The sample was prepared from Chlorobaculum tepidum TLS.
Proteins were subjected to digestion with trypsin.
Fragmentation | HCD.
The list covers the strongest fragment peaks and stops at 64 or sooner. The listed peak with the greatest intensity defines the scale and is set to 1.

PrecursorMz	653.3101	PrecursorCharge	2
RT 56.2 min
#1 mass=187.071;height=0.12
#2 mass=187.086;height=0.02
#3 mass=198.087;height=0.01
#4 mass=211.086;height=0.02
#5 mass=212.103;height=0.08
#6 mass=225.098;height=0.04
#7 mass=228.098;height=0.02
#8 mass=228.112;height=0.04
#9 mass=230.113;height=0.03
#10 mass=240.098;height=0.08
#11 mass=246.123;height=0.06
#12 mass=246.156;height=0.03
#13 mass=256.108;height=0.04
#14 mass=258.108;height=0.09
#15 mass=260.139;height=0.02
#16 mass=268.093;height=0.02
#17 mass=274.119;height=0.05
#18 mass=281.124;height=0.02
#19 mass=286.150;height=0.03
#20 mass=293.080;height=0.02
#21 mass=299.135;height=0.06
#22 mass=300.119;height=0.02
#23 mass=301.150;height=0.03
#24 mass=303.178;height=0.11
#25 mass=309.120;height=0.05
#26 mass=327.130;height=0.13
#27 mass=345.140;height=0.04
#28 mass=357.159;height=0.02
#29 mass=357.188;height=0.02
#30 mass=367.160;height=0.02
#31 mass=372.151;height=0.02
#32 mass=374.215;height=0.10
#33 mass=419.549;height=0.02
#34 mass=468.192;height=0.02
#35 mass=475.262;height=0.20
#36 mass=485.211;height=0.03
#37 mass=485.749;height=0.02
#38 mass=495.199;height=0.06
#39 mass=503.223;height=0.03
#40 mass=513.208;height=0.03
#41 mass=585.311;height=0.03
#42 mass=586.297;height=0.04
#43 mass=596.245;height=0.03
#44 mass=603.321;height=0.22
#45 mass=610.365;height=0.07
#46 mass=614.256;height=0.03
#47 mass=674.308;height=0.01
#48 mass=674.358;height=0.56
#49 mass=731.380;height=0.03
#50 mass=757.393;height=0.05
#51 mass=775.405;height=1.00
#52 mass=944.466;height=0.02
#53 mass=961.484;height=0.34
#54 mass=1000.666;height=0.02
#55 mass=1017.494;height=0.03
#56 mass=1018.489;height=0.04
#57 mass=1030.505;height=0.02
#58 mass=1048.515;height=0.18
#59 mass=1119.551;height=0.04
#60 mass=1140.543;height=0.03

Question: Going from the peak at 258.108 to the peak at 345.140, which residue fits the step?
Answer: Between the peaks lies a gap of 87.032, matching serine (S), for which the residue mass is 87.032.

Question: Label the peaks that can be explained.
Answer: b2 187.071 | a3 230.113 | b3-H2O 240.098 | internal-SW-CO 246.123 | y2 246.156 | internal-SW-H2O 256.108 | b3 258.108 | internal-SW 274.119 | y3-NH3 286.150 | internal-TAQ 301.150 | y3 303.178 | b4-H2O 327.130 | b4 345.140 | y4-NH3 357.188 | y4 374.215 | y5 475.262 | b5-H2O 513.208 | y6-H2O 585.311 | y6-NH3 586.297 | y6 603.321 | b6-H2O 614.256 | y7 674.358 | y8-H2O 757.393 | y8 775.405 | y9-NH3 944.466 | y9 961.484 | y10-H2O 1030.505 | y10 1048.515 | y11 1119.551

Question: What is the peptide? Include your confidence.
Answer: EGASWTAQTAGAR, 99%

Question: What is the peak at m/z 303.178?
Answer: At m/z 303.178: y3, corresponding to the last 3 residues (GAR), charge 1+.

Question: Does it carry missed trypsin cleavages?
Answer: Missed cleavages: none.